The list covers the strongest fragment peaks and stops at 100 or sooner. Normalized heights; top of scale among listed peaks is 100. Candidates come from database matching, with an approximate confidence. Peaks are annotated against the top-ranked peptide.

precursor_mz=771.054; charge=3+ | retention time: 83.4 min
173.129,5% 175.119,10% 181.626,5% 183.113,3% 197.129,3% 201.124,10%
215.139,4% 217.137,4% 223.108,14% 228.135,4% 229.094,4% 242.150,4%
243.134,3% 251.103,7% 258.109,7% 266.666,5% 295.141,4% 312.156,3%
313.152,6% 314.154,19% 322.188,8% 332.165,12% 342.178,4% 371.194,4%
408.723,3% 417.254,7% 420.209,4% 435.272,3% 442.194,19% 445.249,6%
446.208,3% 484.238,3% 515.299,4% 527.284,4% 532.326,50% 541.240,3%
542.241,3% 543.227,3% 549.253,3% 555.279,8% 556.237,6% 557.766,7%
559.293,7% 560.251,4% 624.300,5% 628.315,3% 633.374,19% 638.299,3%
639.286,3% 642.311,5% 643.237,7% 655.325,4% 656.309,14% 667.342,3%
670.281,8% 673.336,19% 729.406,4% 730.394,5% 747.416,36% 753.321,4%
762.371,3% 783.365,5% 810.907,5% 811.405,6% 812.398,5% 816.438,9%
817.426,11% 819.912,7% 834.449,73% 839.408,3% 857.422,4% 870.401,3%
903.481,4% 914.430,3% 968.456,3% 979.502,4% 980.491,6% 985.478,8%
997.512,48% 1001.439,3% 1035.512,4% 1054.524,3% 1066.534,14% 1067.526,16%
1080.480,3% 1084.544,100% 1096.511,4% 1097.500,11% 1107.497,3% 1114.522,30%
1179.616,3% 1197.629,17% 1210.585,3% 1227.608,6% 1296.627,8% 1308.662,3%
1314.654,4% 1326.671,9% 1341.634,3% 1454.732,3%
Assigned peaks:
y1 175.12
y2 322.19
y3 435.27
y4 532.33
y4++ 266.67
y5 633.37
y6 747.42
y7 834.45
y8 997.51
y9 1084.54
y10 1197.63
y11 1326.67
y12 1454.73
y14++ 819.91
b2 201.12
b3 332.17
b4 445.25
b5 559.29
b6 673.34
b8 857.42
b9 985.48
b10 1114.52
b11 1227.61
y4-NH3 515.30
y6-H2O 729.41
y6-NH3 730.39
y7-H2O 816.44
y7-NH3 817.43
y7-H2O++ 408.72
y8-H2O 979.50
y8-NH3 980.49
y9-H2O 1066.53
y9-NH3 1067.53
y10-H2O 1179.62
y11-H2O 1308.66
y14-H2O++ 810.91
y14-NH3++ 811.41
b2-H2O 183.11
b3-H2O 314.15
b6-H2O 655.33
b6-NH3 656.31
b8-H2O 839.41
b9-NH3 968.46
b10-H2O 1096.51
b10-NH3 1097.50
b11-NH3 1210.59
b12-H2O 1296.63
a2 173.13
a4 417.25
int. EI-CO 215.14
int. SY-CO 223.11
int. IN 228.14
int. NN 229.09
int. EI 243.13
int. SY 251.10
int. QE 258.11
int. PSQ-H2O 295.14
int. PSQ 313.15
int. INN 342.18
int. QEI 371.19
int. PSQE 442.19
int. SMIN 446.21
int. PSQEI 555.28
int. PSQEIS 642.31
Interpretation: ISMINNPSQEISYSNTPIFR
Confidence: high
Chemical formula: C101H159N27O33S; Monoisotopic mass: 2310.1314 Da; Share of listed intensity explained: 84%; Backbone bonds with an ion: 17 of 19; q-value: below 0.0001; Observed mass: 2310.140 Da; Residues the ladder does not order: I1-S2, P7-S8

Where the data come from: The specimen is from Cricetulus griseus. Sample details: strain: CHO-K1GS (non-antibody producing); material: cell pellet; medium: CD FortiCHO with 4 mM L-glutamine; treatment: cycloheximide before harvest; dose: 100 µg/ml for 5 min; time: 96 h (exponential phase). The proteins underwent trypsin digestion. Spectra were recorded on Orbitrap Eclipse using HCD fragmentation.